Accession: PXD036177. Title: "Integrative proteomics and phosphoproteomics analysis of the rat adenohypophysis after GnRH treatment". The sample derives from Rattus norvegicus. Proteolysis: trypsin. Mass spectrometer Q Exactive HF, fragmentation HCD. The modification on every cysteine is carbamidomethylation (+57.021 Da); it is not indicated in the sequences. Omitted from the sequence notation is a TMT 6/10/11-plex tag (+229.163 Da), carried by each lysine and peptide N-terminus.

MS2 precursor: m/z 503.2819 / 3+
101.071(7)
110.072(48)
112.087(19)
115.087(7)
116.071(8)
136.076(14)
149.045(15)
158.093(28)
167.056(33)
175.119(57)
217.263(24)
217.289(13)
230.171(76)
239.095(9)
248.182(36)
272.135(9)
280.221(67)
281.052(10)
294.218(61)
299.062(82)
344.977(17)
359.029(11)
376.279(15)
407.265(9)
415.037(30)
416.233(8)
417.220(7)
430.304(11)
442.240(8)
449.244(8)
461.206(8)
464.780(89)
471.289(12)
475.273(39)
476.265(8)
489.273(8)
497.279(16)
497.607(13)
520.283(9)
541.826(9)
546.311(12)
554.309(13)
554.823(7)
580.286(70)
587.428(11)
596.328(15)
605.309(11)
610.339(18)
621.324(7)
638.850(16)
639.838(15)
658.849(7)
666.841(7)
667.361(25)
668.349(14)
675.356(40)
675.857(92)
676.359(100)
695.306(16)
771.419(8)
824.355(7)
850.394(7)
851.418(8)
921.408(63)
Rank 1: KPEDYQGGR (prob. 99%)
Matched intensity: 42% | Protein match: Protein disulfide-isomerase A6 (Pdia6, Q63081) | Observed mass: 1506.824 Da | Specificity: one end was not made by the enzyme | Order taken from the database: none
Labelled peaks: imm Q at 101.071, imm R-NH3 at 112.087, imm Y at 136.076, y1-NH3 at 158.093, y1 at 175.119, tag ion at 230.171, y3-NH3 at 272.135, b1 2+ at 294.218, b3 2+ at 407.265, y4 at 417.220, y8 2+ at 461.206, b4 2+ at 464.780, prec-H2O 3+ at 497.279, prec-NH3 3+ at 497.607, b5 2+ at 546.311, y5 at 580.286, b1 at 587.428, b6 2+ at 610.339, b7 2+ at 638.850, b8-NH3 2+ at 658.849, b8 2+ at 667.361, y6 at 695.306, y7 at 824.355, y8 at 921.408